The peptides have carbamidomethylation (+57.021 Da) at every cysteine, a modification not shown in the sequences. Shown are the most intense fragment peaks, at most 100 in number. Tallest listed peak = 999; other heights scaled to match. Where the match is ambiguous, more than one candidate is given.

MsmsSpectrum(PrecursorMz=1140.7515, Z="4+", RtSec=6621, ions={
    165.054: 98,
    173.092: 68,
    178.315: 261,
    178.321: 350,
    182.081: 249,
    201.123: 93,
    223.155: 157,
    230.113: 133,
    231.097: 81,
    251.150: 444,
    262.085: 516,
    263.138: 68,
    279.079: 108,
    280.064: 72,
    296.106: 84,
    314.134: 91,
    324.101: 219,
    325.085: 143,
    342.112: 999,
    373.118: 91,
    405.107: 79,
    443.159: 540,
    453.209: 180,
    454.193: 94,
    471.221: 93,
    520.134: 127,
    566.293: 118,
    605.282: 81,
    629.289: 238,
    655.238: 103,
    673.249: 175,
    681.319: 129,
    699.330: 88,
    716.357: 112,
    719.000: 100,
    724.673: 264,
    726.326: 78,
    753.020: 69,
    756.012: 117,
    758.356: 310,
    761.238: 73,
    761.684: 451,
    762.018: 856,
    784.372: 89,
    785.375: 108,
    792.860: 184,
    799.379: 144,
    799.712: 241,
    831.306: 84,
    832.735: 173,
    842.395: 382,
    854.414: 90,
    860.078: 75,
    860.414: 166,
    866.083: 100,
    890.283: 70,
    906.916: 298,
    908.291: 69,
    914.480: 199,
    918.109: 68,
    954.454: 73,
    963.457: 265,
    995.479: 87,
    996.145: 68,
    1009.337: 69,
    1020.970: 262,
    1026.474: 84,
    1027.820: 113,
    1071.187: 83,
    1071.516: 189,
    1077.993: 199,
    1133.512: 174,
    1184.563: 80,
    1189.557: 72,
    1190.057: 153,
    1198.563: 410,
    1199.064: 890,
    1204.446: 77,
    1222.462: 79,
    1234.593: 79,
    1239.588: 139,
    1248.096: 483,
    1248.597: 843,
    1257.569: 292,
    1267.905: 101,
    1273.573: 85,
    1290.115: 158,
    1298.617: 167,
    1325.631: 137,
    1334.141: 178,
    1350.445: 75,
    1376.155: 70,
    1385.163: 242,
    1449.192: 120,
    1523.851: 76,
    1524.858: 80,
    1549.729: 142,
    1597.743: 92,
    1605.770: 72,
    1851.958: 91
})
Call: HLSDLCKKCDPTEVELDNQIVTATQSNICDEDSATETCY
Match confidence: very strong
Chemical formula: C185H295N51O75S4 | Theoretical neutral mass: 4558.9720 Da | Share of listed intensity explained: 69% | Bonds covered: 22 of 38 | Source protein: Immunoglobulin J chain (JCHAIN, P01591) | Residues: 86-124 | Protein's organism: Homo sapiens | Observed mass: 4558.977 Da | Residues whose order the peaks leave open: H1-L2, S3-D4, K8-D10, P11-E13, T24-I28, C29-A34, T35-E36
Peak assignments:
182.081,y1+ +Y
342.112,y2+ +C
443.159,y3+ +T
673.249,y5+ +TE
1350.445,y11+
251.150,b2+ +HL
453.209,b4+ +SD
566.293,b5+ +L
726.326,b6+ +C
854.414,b7+ +K
1257.569,b10+ +KCD
629.289,b10++
792.860,b13++ +PTE
842.395,b14++ +V
906.916,b15++ +E
963.457,b16++ +L
1020.970,b17++ +D
1077.993,b18++ +N
719.000,b18+++
761.684,b19+++ +Q
1198.563,b20++ +I
799.379,b20+++
1248.096,b21++ +V
1298.617,b22++ +T
866.083,b22+++
1334.141,b23++ +A
1605.770,b28++
324.101,y2-H2O+
655.238,y5-H2O+
954.454,b16-H2O++
1133.512,b19-NH3++
1189.557,b20-H2O++
1190.057,b20-NH3++
1239.588,b21-NH3++
1290.115,b22-NH3++
1325.631,b23-NH3++
1376.155,b24-NH3++
223.155,a2+
173.092,int. TA
201.123,int. LS
230.113,int. TQ
231.097,int. TE
262.085,int. TC
314.134,int. DPT
373.118,int. CDP
405.107,int. CDE
471.221,int. LDNQ
520.134,int. CDED
762.018,b19+++ M+1
799.712,b20+++ M+1
1199.064,b20++ M+1
1248.597,b21++ M+1

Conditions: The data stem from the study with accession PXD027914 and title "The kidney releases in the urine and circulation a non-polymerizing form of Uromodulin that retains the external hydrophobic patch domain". Biological source: Homo sapiens. Conditions of this sample: method: Orbitrap Fusion Lumos, chymotrypsin digest, EThcD. Digested with chymotrypsin. Dissociation method: HCD.